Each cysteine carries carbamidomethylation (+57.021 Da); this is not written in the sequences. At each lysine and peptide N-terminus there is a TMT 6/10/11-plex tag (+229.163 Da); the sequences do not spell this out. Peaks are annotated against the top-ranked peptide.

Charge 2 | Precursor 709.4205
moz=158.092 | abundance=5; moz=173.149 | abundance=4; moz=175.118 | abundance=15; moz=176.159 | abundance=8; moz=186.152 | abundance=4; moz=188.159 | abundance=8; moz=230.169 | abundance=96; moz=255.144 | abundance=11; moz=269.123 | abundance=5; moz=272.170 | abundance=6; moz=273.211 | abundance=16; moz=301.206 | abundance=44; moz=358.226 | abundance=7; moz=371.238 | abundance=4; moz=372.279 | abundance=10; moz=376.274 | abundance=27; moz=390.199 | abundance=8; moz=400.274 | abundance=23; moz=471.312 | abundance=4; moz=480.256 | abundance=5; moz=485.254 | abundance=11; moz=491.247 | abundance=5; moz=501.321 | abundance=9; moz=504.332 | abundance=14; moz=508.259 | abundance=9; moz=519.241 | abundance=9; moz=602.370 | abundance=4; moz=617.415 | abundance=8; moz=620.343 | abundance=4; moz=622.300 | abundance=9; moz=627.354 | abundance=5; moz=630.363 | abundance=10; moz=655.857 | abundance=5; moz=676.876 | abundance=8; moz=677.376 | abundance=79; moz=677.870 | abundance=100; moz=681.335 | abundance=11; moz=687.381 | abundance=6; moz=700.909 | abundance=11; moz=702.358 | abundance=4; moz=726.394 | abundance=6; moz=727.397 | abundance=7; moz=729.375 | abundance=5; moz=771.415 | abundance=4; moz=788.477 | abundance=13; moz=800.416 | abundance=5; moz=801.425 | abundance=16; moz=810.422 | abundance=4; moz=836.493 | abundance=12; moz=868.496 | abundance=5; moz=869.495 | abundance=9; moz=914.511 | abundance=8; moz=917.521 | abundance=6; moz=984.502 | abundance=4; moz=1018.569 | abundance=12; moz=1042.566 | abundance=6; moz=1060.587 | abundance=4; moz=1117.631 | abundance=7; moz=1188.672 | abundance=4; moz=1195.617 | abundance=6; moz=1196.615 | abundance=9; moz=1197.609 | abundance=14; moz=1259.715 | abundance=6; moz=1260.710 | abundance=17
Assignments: 230.17 -> whole tag | 301.21 -> b1 | 376.27 -> y1 | 400.27 -> b2 | 273.21 -> a1 | 801.43 -> b6 | 504.33 -> y2 | 788.48 -> y5 | 1018.57 -> y7 | 700.91 -> p-NH3 2+ | 372.28 -> a2 | 630.36 -> b4 | 501.32 -> b3 | 914.51 -> b7 | 617.42 -> y3 | 1117.63 -> y8 | 1042.57 -> b8 | 687.38 -> b5 | 917.52 -> y6 | 602.37 -> a4
Best candidate: AVTEGNLQK
Reliability: 0.99
Other possibilities: none found
Elemental formula: C56[13C]8H110N14[15N]2O19; Theoretical neutral mass: 1416.8342 Da; Precursor mass error: -5.5 ppm; Source protein: Immunity-related GTPase family M protein 3 (Igtp, Q9DCE9); Precursor neutral mass: 1416.826 Da; Stretches of unproven order: none

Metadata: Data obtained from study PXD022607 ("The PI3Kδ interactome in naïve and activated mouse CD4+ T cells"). Sample origin: Mus musculus. Conditions of this sample: material: CD4+ T cell blasts; extract: streptavidin affinity purification; mixed: p110δ-AviTag vs control pull-down, unstimulated vs TCR-stimulated. Proteins were digested with trypsin. Tandem mass spectra were obtained on Q Exactive Plus by means of HCD fragmentation.